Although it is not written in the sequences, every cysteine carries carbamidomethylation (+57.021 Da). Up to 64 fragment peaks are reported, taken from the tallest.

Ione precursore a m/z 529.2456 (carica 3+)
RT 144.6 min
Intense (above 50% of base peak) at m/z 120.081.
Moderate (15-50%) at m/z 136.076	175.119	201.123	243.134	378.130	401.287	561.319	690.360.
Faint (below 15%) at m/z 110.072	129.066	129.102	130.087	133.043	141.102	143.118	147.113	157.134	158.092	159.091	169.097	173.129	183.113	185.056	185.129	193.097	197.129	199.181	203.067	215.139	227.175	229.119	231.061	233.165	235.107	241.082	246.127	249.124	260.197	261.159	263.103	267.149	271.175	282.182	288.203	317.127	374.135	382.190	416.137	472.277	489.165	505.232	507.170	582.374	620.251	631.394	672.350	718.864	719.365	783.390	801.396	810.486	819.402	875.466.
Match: IEFDDFEECLLR [confident]
Mods: only the fixed ones
Elemental formula: C70H104N16O24S
Calculated monoisotopic mass: 1584.7130 Da
Matched intensity: 59%
Backbone bonds with an ion: 9 of 11
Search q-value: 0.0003
Protein's organism: Mus musculus
Measured neutral mass: 1584.715 Da
Stretches of unproven order: I1-E2, F3-D4
Assigned peaks: 175.119 = y1+ | 288.203 = y2+ | 401.287 = y3+ | 561.319 = y4+ | 690.360 = y5+ | 819.402 = y6+ | 243.134 = b2+ | 505.232 = b4+ | 620.251 = b5+ | 158.092 = y1-NH3+ | 271.175 = y2-NH3+ | 672.350 = y5-H2O+ | 801.396 = y6-H2O+ | 215.139 = a2+ | 199.181 = int. LL-CO | 203.067 = int. DD-CO | 227.175 = int. LL | 231.061 = int. DD | 235.107 = int. FD-CO | 263.103 = int. FD | 378.130 = int. FDD | 507.170 = int. EFDD | 120.081 = F immonium | 133.043 = C(cam) immonium

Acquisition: This sample is of Mus musculus origin. Sample details: genotype: wild type. The digesting enzyme was trypsin. Data were collected with HCD fragmentation on Q Exactive Plus.